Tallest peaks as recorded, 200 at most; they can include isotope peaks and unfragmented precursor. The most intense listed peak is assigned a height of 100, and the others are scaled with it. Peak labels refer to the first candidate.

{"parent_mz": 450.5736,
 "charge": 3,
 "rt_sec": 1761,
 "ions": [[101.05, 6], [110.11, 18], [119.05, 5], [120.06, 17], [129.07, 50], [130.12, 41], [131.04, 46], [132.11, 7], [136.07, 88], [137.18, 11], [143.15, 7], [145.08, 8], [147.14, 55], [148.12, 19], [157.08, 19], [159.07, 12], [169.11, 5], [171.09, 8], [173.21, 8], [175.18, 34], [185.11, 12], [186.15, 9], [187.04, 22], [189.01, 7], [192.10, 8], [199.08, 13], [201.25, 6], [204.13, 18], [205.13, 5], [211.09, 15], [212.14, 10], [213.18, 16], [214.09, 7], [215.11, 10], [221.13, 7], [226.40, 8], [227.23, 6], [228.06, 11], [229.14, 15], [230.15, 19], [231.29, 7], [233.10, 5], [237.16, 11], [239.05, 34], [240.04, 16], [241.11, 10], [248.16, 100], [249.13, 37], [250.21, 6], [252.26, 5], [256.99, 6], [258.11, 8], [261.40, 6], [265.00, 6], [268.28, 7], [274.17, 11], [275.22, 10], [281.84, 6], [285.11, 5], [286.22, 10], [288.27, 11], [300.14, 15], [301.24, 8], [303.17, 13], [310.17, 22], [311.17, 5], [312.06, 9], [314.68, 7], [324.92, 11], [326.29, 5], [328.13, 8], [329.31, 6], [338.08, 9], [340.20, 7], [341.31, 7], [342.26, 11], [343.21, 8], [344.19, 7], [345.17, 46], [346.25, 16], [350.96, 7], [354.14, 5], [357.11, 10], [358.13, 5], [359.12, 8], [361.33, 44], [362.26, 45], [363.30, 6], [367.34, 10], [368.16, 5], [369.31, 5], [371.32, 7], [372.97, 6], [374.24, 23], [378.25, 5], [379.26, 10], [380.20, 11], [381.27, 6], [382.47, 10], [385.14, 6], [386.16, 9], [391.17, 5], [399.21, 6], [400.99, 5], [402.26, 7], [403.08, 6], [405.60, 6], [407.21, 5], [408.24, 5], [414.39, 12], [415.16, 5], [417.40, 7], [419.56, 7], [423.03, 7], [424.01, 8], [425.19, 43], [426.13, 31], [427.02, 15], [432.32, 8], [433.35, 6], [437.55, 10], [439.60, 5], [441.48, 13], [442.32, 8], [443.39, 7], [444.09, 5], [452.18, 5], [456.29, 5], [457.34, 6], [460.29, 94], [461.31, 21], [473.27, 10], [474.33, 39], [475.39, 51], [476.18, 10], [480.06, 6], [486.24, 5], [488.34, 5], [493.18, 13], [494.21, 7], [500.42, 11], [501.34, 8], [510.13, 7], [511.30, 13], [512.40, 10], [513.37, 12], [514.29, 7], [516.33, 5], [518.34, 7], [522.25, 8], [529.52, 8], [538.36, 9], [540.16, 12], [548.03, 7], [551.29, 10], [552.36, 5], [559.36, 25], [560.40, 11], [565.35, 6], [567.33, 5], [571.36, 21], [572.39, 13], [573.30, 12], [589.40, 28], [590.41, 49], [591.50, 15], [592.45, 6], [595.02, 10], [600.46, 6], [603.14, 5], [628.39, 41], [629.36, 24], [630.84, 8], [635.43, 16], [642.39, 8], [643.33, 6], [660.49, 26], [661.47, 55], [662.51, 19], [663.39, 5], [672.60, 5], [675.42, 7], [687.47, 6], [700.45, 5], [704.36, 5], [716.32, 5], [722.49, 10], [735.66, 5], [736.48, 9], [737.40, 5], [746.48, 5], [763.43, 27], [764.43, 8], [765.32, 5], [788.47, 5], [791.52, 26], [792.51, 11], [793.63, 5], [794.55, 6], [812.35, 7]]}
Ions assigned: y1+ 175.18, y2+ 274.17, y3+ 345.17, y4+ 460.29, y5+ 559.36, y6+ 722.49, b5+ 513.37, b6+ 628.39, b7+ 791.52, immonium Y 136.07, y4+ M+1 461.31, y5+ M+1 560.40, b7+ M+1 792.51
Sequences that fit: {"KPTSVDYVDAVR": "98%"}
Modified residues: none
Calculated mass: 1348.6987 Da
Explained intensity: 16%
Cleavages seen: 7 of 11
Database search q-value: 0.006
From protein: Transmembrane protein (TGME49_243690, S8F701)
Residues: 317-328
Organism: Toxoplasma gondii
Measured neutral mass: 1348.699 Da
Order taken from the database: K1-V5

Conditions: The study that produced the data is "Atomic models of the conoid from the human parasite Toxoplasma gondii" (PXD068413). Sample from Toxoplasma gondii. Proteins were subjected to digestion with trypsin. These spectra were measured on Orbitrap Eclipse. Expect fragment mass errors of up to 0.5 m/z.